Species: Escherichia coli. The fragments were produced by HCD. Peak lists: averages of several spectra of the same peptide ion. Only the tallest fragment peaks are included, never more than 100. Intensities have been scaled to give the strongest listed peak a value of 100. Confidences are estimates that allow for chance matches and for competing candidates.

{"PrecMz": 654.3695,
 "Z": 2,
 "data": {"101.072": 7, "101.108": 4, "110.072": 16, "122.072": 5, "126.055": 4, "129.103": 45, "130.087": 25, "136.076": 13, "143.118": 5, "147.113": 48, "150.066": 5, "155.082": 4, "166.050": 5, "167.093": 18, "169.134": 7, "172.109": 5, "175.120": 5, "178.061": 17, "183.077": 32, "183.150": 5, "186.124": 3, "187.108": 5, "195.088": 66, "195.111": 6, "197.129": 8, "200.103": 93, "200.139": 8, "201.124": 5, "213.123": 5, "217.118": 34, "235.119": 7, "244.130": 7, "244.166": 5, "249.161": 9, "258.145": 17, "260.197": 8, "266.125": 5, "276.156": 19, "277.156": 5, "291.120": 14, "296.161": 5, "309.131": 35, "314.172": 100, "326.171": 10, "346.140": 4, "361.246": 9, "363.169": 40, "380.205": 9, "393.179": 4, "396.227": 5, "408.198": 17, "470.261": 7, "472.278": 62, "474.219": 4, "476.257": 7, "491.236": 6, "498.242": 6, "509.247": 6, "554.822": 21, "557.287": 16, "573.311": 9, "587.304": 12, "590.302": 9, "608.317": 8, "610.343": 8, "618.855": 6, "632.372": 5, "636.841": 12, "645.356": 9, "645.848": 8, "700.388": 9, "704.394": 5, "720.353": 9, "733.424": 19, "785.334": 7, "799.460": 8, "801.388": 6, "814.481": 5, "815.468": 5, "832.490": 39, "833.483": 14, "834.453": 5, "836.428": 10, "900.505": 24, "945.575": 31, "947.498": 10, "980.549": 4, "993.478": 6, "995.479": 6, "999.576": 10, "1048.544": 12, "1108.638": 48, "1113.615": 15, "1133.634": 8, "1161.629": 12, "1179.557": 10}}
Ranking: {"AQYIVTRDTIK": "99%"}
Mods: none
Molecular formula: C58H98N16O18
Explained intensity: 37%
Order not shown by the fragments: R7-D8
Peaks accounted for: 101.07 (imm. Q); 101.11 (imm. K); 129.10 (y1-H2O); 130.09 (y1-NH3); 136.08 (imm. Y); 147.11 (y1); 172.11 (a2); 183.08 (b2-NH3); 200.10 (b2); 260.20 (y2); 346.14 (b3-NH3); 361.25 (y3); 363.17 (b3); 476.26 (b4); 554.82 (y9^2); 610.34 (y10-NH3^2); 618.86 (y10^2); 632.37 (y5); 733.42 (y6); 945.58 (y8); 947.50 (b8); 1048.54 (b9); 1108.64 (y9); 1133.63 (a10); 1161.63 (b10)